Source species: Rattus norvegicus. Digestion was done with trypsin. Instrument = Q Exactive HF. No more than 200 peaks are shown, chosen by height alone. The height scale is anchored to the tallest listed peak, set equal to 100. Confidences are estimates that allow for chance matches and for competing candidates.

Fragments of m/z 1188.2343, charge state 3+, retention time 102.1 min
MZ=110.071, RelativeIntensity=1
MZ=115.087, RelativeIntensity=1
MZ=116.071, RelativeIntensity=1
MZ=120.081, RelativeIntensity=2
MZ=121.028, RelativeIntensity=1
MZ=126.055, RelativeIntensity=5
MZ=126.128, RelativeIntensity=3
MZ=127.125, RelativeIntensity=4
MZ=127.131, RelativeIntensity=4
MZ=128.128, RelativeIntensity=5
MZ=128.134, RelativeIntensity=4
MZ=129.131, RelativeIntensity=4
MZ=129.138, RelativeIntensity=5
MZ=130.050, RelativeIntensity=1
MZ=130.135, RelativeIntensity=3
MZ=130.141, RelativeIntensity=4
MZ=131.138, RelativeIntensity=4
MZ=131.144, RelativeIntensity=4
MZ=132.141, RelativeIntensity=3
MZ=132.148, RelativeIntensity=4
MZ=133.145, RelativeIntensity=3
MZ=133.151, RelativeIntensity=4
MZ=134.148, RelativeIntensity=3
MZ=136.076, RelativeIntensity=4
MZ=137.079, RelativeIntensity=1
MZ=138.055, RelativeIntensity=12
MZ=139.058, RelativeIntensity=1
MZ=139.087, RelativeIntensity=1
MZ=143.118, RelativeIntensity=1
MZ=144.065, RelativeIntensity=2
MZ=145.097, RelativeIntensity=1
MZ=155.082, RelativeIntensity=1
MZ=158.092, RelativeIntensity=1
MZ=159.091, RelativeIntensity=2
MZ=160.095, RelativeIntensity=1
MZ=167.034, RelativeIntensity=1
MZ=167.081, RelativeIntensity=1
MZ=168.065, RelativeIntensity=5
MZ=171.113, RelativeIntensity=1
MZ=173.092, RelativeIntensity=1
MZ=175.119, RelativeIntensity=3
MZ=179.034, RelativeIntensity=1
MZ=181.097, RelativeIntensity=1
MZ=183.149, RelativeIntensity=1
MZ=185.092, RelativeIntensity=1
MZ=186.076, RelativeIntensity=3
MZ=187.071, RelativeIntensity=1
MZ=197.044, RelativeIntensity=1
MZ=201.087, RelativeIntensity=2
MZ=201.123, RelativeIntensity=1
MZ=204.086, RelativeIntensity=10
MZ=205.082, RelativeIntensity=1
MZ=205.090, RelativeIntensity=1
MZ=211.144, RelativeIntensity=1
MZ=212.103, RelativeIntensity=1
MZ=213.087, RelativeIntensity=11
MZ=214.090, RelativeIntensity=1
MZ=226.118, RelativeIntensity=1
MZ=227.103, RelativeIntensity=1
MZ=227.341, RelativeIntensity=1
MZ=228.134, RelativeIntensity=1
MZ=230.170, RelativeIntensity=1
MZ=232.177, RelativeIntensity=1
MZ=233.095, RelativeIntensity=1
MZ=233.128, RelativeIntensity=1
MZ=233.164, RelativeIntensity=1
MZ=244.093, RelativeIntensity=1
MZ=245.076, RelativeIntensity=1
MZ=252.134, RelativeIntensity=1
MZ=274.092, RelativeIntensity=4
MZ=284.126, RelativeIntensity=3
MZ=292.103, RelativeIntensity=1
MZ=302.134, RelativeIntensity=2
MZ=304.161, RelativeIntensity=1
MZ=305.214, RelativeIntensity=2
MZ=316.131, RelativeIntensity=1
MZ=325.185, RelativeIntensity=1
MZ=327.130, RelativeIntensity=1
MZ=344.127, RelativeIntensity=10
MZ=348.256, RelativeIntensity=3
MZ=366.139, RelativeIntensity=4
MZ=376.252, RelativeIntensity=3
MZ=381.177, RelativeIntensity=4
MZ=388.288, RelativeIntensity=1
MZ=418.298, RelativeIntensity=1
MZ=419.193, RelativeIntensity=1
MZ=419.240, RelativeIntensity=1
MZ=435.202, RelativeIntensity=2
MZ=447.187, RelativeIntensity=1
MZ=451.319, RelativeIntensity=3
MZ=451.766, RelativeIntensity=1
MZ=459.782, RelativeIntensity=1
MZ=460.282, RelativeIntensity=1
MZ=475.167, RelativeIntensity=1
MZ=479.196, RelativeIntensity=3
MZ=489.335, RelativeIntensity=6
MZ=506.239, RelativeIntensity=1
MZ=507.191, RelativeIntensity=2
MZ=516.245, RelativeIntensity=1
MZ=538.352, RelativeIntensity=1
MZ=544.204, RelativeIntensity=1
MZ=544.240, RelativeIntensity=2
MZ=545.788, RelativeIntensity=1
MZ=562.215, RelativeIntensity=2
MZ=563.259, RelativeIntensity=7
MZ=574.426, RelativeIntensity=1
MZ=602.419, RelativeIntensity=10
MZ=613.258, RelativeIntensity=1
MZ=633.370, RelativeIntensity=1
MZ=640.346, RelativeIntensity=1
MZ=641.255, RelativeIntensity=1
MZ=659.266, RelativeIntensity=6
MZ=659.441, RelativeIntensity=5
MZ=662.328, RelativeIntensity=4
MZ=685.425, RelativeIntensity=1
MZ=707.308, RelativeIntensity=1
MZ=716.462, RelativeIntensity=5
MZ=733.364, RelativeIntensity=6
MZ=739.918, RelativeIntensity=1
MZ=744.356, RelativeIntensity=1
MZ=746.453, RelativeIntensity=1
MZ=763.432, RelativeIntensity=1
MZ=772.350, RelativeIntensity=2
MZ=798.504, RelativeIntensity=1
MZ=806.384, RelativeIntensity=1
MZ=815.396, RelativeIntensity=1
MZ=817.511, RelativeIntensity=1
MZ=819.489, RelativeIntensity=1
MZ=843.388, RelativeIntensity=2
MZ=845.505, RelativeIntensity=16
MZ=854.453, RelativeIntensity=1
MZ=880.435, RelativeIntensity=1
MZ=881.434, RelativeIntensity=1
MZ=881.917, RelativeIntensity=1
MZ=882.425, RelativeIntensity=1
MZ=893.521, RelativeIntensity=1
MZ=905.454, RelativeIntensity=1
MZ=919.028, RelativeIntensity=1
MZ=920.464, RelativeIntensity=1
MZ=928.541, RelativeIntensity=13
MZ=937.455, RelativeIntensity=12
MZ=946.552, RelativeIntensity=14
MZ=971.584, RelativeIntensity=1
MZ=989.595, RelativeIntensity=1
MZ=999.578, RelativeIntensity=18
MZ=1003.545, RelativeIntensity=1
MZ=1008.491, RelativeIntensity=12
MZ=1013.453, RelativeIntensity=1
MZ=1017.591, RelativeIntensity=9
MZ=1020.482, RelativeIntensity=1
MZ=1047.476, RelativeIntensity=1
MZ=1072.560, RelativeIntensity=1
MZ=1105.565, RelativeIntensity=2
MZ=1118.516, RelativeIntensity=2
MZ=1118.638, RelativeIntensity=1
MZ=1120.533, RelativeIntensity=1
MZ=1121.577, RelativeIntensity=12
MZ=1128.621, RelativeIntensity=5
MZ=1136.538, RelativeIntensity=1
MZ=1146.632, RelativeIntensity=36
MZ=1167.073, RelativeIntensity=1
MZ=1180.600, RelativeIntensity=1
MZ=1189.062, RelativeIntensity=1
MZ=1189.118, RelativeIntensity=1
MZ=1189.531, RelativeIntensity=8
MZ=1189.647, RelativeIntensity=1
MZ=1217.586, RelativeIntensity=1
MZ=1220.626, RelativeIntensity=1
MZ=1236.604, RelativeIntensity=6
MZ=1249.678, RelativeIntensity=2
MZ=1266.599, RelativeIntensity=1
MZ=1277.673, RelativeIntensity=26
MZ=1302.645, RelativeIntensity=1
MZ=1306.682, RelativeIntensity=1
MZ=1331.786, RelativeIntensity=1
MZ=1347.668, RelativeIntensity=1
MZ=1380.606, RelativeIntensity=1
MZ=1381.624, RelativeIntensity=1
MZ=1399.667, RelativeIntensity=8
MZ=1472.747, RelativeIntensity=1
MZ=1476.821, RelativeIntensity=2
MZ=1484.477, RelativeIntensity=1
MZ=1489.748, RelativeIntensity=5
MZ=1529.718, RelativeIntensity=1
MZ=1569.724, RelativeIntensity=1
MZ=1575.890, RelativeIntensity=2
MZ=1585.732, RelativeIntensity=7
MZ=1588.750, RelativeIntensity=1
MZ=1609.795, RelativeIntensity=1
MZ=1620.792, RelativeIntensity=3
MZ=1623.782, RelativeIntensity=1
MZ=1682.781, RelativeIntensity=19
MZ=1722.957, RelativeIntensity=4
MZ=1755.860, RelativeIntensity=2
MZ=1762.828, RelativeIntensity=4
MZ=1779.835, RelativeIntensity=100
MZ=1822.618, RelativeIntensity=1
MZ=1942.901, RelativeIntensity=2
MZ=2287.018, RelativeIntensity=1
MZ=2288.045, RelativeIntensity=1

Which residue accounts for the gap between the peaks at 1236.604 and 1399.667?
With a residue mass of 163.063, tyrosine (Y) matches the gap of 163.063.

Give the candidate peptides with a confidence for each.
(+304.21)-ALLGGETAEMPDMYPPGEYDLAGFAVGAMER [99%]

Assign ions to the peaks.
120.08,F immonium
126.13,tag reporter
127.13,tag reporter
127.13,tag reporter
128.13,tag reporter
128.13,tag reporter
129.13,tag reporter
129.14,tag reporter
130.14,tag reporter
130.14,tag reporter
131.14,tag reporter
131.14,tag reporter
132.14,tag reporter
132.15,tag reporter
133.15,tag reporter
133.15,tag reporter
134.15,tag reporter
136.08,Y immonium
137.08,Y immonium iso1
143.12,internal LG-CO
145.10,internal TA-CO
155.08,internal PG
158.09,y1-NH3
171.11,internal LG
173.09,internal TA
175.12,y1
185.09,internal PD-CO
187.07,internal GE
201.09,internal AE
213.09,internal PD
214.09,internal PD iso1
228.13,internal LGG
244.09,internal GGE
252.13,internal PPG
284.13,internal PGE
302.13,internal ETA
304.16,y2
305.21,tag ion
344.13,internal MPD
348.26,a1
376.25,b1
381.18,internal PPGE
435.20,y3
447.19,internal PGEY
475.17,internal MPDM
489.34,b2
506.24,y4
507.19,internal PDMY
544.24,internal PPGEY
562.22,internal PGEYD
563.26,y5
574.43,a3
602.42,b3
659.27,internal PPGEYD
659.44,b4
662.33,y6
716.46,b5
733.36,y7
817.51,a6
845.51,b6
880.44,y8
881.92,y17-NH3++
882.43,y17-NH3++ iso1
928.54,b7-H2O
937.46,y9
946.55,b7
989.60,a8
999.58,b8-H2O
1008.49,y10
1017.59,b8
1118.64,a9
1121.58,y11
1128.62,b9-H2O
1146.63,b9
1236.60,y12
1249.68,a10
1277.67,b10
1399.67,y13
1489.75,b12
1585.73,y15
1620.79,b13
1682.78,y16
1779.84,y17
1942.90,y18

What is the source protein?
Trifunctional purine biosynthetic protein adenosine-3 (Gart, A6JLG8), residues 565 to 595.

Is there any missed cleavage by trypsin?
The peptide contains none.